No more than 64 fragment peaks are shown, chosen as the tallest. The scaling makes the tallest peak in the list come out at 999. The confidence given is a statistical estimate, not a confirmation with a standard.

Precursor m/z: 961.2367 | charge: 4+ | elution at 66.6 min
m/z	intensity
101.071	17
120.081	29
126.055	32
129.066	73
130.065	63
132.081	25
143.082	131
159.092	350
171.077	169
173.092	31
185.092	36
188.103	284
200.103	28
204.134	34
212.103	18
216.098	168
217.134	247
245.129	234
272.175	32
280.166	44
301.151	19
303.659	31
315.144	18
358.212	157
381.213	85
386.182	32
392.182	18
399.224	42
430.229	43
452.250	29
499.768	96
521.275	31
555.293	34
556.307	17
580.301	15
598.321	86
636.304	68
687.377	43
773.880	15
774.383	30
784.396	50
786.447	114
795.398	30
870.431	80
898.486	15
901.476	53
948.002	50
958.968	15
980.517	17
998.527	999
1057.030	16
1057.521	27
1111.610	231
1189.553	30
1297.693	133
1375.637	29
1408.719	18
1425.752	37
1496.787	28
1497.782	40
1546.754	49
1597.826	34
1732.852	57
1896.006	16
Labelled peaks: y9 (998.53), imm W (159.09), a2 (188.10), internal PF-CO (217.13), internal PF (245.13), y10 (1111.61), b2 (216.10), internal PFL (358.21), y11 (1297.69), y7 (786.45), y9^2+ (499.77), internal PSLTAQ (598.32), internal PFLYD (636.30), y8 (901.48), y17^2+ (948.00), y6 (687.38), y4 (430.23), internal PSLT (399.22), y13 isotope (1497.78), y12 (1425.75), internal PS (185.09), y14 (1597.83), y2 (204.13), b5-H2O (555.29), internal AQW (386.18), internal PFLY (521.28), internal TA (173.09), imm F (120.08), internal AQ (200.10), y13 (1496.79), internal TAQ (301.15), y12-NH3 (1408.72), internal QW (315.14), internal LYD (392.18), imm Q (101.07), y10^2+ (556.31), y9-H2O (980.52)
Likeliest peptide: NTPFLYDLVM(ox)THALEWPSLTAQWLPDVTRPEGK
Confidence: 90%
Modifications: oxidation on M10
Elemental formula: C177H265N43O51S
Error: -0.2 ppm
Backbone bonds with an ion: 13 of 32
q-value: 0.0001
Precursor neutral mass: 3840.918 Da
Stretches of unproven order: N1-T2, P3-W16, P17-L19, T28-R29, P30-E31, G32-K33

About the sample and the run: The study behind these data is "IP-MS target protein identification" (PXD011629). Monoclonal antibodies were used to immunoprecipitate their target proteins from cell culture extracts, maize or zebrafish tissue lysates. The specific bands, identified by comparison with a negative antibody control on SDS-PAGE and Western blot, were excised and analysed by LC-MS/MS to identify the antigen. The sample: material: SDS-PAGE gel band of immunoprecipitate; treatment: immunoprecipitation with monoclonal antibody; extract: antibody pull-down, in-gel digest. Proteolytic enzyme: trypsin. Fragment ions were generated by HCD.